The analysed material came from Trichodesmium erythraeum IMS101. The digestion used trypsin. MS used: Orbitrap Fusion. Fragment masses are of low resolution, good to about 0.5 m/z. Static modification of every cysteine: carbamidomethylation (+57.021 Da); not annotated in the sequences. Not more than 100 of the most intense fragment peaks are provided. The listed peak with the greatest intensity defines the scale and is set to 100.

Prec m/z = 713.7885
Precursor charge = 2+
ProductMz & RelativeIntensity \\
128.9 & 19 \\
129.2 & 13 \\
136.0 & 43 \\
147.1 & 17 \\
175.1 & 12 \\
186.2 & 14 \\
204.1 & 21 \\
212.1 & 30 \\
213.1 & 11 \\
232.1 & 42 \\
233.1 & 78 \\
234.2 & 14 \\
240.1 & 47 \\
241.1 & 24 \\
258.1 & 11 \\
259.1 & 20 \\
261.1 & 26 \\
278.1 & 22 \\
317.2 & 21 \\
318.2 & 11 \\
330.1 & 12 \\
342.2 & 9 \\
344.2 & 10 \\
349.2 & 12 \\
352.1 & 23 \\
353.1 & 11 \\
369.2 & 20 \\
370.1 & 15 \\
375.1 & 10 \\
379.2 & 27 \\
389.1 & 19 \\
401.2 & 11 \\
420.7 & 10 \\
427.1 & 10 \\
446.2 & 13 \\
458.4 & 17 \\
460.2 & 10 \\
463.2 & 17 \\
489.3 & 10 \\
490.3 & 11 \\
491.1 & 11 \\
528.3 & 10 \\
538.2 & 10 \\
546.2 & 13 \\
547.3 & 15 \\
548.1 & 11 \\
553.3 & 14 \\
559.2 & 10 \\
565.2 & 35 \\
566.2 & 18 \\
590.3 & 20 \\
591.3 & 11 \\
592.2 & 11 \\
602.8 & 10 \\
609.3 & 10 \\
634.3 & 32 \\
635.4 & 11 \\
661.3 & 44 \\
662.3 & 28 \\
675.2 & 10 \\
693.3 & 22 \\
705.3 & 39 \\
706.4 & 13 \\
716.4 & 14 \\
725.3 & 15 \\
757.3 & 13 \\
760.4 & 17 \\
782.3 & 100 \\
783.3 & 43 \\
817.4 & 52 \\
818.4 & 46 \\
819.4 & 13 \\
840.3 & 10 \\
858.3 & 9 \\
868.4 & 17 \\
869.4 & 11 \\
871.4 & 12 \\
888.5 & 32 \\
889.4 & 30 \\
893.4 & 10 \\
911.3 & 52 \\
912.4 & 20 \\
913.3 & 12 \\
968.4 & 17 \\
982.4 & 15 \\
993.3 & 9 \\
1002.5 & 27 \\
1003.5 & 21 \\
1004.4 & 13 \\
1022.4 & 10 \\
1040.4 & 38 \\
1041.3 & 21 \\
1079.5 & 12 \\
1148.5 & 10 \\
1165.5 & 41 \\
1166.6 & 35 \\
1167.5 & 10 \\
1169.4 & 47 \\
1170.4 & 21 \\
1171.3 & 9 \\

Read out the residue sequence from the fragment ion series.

The precursor at m/z 713.7885, charge 2+, has a neutral mass of 1425.562 Da.

Reading from the C-terminal end, the y series starts at water plus a proton (19.018):
y1 175.1: +156.1 = R
y2 232.1: +57.0 = G
y3 379.2: +147.1 = F
y4 565.2: +186.0 = W
y5 725.3: +160.1 = C(+57.02)
y6 782.3: +57.0 = G
y7 911.3: +129.0 = E
y8 1040.4: +129.1 = E
y9 1169.4: +129.0 = E
End of the y ladder to MH+: 257.2 = possibly A + W, or C(+57.02) + P, or E + K/Q, or R + T (order not shown)

Reading, N- to C-terminus: <gap 257.2>EEEGCWFGR (unresolved stretches are given as masses).

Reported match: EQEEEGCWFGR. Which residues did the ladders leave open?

257.2: EQ, 257.101 by calculation
Total: 1425.562 Da calculated, 1425.562 Da from the precursor.

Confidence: 99%
Marked peaks:
  175.1 y1
  232.1 y2
  240.1 b2-H2O
  258.1 b2
  369.2 b3-H2O
  379.2 y3
  547.3 y4-H2O
  565.2 y4
  725.3 y5
  782.3 y6
  783.3 y6 isotope
  911.3 y7
  912.4 y7 isotope
  1022.4 y8-H2O
  1040.4 y8
  1041.3 y8 isotope
  1169.4 y9
  1170.4 y9 isotope